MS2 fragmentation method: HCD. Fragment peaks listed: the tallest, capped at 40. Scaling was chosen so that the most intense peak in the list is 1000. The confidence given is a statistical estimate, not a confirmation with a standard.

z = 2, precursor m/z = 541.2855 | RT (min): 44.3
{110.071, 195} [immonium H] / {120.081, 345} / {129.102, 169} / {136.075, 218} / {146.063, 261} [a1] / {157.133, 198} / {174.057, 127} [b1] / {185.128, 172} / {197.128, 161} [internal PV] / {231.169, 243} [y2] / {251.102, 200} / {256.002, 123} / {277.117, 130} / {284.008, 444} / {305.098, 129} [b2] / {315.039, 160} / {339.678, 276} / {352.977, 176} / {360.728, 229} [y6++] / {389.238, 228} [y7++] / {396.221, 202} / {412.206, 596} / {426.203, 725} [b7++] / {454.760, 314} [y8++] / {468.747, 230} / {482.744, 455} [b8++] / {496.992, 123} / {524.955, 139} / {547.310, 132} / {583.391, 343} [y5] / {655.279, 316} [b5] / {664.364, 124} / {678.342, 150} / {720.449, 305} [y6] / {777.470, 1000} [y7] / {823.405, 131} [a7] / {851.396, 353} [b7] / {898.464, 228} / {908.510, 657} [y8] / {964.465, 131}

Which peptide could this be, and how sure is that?
- (+42.01)-MMGHRPVLV (very strong, 99%)

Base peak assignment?
The annotation at m/z 777.470 is y7, which stands for the last 7 residues (GHRPVLV), charge 1+.